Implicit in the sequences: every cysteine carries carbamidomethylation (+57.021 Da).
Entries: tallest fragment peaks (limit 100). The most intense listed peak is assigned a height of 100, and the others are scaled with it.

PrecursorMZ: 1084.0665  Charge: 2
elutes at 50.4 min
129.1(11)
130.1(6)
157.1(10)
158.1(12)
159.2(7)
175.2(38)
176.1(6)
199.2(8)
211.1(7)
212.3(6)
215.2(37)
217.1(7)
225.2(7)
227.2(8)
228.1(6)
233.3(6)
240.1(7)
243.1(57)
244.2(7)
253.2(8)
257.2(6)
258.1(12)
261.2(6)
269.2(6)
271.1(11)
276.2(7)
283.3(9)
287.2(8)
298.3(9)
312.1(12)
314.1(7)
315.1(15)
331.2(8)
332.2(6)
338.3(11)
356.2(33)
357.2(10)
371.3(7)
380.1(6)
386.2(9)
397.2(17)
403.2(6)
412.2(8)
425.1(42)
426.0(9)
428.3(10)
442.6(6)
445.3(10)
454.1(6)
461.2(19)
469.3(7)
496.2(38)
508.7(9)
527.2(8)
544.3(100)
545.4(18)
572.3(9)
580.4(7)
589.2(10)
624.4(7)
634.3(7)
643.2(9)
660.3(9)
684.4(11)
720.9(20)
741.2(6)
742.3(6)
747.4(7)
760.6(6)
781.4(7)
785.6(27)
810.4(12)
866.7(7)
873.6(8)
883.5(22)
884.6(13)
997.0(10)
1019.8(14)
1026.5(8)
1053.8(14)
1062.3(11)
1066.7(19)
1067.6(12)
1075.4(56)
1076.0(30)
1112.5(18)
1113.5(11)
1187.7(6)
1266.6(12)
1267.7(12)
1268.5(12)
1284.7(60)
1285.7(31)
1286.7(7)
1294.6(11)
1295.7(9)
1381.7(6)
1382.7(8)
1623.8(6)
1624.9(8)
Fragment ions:
544.3 → y5
1284.7 → y12
243.1 → b2
1075.4 → parent-H2O²⁺
175.2 → y1
215.2 → a2
356.2 → b3
1285.7 → y12 iso1
785.6 → y14²⁺
883.5 → b7
720.9 → y13²⁺
1112.5 → y10-H2O
545.4 → y5 iso1
1019.8 → y18²⁺
884.6 → b7 iso1
158.1 → y1-NH3
1267.7 → y12-NH3
1266.6 → y12-H2O or a11
1113.5 → y10-H2O iso1
338.3 → b3-H2O
1294.6 → b11
428.3 → y4-NH3
357.2 → b3 iso1
445.3 → y4
157.1 → y1-H2O
997.0 → b18²⁺
1295.7 → b11 iso1
331.2 → y3
873.6 → y8
527.2 → y5-NH3
580.4 → b5-H2O
314.1 → y3-NH3
225.2 → b2-H2O
469.3 → b4
742.3 → y7-H2O
257.2 → y2-NH3
1623.8 → b14
1187.7 → y11
Call: EIIIEERPGQELTDVNGVR
How sure: confident, 99%
Competing matches: nothing close
PTMs: none; Formula: C92H155N27O33; Error: -4.4 ppm; Share of listed intensity explained: 54%; Bonds covered: 13 of 18; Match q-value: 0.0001; Protein: Methylthioribose-1-phosphate isomerase (MRI1, Q9BV20); Residues: 294-312; Species: Homo sapiens; Precursor neutral mass: 2166.118 Da; Order not shown by the fragments: G9-E11, L12-D14, G17-V18

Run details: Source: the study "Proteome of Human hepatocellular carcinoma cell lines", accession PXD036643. Sampled organism(s): Homo sapiens. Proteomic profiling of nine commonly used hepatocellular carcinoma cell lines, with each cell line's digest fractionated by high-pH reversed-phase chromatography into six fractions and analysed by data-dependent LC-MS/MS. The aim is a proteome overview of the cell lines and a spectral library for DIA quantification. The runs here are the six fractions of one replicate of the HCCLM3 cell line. Sample details: run type: fraction series; strain: HCCLM3; material: cultured cells; health: hepatocellular carcinoma; medium: DMEM with 10% fetal bovine serum; extract: whole-cell lysate tryptic peptides, high-pH reversed-phase fractionated; fraction: 3. The protease used was trypsin. Measured on Q Exactive HF (HCD). Fragment tolerance: 0.5 m/z.